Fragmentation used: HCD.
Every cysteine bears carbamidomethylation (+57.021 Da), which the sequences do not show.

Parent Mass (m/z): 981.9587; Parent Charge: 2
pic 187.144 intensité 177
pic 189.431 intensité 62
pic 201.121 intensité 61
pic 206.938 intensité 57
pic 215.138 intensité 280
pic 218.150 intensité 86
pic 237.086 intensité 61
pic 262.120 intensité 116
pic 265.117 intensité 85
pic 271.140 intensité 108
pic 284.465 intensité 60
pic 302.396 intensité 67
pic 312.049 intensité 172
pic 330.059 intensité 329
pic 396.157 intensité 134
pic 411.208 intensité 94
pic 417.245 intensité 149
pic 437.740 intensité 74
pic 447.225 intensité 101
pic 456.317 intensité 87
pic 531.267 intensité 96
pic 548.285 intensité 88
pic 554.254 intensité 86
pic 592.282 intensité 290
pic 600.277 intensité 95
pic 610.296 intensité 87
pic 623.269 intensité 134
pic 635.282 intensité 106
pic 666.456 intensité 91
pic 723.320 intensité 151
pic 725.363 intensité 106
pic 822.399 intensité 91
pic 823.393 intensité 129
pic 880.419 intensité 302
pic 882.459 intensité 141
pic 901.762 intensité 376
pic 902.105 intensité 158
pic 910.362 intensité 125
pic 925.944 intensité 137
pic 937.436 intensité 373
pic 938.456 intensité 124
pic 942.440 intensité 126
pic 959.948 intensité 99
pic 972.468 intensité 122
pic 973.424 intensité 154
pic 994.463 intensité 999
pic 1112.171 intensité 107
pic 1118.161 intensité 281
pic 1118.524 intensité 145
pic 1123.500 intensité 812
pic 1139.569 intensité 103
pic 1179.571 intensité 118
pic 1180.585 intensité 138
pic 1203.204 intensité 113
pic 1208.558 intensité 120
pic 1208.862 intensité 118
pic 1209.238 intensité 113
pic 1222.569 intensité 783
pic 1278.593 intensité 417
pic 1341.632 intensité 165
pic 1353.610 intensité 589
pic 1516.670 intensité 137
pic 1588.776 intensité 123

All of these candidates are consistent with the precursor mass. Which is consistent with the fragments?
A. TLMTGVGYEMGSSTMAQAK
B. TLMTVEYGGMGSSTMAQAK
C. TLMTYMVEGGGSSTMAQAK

C.

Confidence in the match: 0.99
Peak labels: 994.463 is y11; 1123.500 is y12; 1222.569 is y13; 1353.610 is y14; 937.436 is y10; 880.419 is y9; 592.282 is b5-H2O; 215.138 is b2; 187.144 is a2; 973.424 is prec-NH3(2+); 723.320 is b6-H2O; 417.245 is y4; 1516.670 is y15; 396.157 is int(MTY); 823.393 is y8; 271.140 is int(AQA); 447.225 is b4; 548.285 is y5; 610.296 is b5; 218.150 is y2; 265.117 is int(TY); 201.121 is y2-NH3